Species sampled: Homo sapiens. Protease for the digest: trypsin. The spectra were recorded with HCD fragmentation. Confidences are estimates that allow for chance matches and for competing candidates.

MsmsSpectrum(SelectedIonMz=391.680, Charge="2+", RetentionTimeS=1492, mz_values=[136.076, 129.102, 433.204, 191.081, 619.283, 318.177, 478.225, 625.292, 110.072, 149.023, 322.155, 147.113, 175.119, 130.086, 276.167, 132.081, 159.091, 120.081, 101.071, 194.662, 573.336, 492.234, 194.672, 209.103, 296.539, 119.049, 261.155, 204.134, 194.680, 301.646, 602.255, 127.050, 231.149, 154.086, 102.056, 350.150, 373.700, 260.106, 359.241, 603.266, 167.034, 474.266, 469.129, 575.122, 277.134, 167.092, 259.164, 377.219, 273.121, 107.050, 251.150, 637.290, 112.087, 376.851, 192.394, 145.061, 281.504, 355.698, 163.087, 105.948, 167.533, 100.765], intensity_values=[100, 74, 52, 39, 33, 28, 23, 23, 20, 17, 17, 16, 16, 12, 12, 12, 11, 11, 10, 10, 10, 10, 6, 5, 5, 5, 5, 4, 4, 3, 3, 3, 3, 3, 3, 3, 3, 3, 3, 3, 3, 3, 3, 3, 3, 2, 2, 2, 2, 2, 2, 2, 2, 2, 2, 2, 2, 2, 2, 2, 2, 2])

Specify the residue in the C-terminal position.
Lysine [K].

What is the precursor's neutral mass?
It is 781.345 Da, since (m/z − 1.00728) × 2 gives that value.

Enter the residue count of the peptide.
Number of residues: 7.

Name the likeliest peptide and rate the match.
{"YWN[Deamidated]GGGK": "90%"}

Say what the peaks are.
147.113: y_1; 204.134: y_2; 261.155: y_3; 318.177: y_4; 433.204: y_5; 619.283: y_6; 350.150: b_2; 129.102: y_1-H2O; 130.086: y_1-NH3; 602.255: y_6-NH3; 322.155: a_2; 136.076: Imm-Y; 159.091: Imm-W

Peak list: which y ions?
y1, y2, y3, y4, y5 and y6.

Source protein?
Contactin-3 (CNTN3, Q9P232), residues 842 to 848.

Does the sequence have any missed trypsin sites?
Missed cleavages: none.

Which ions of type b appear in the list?
b2.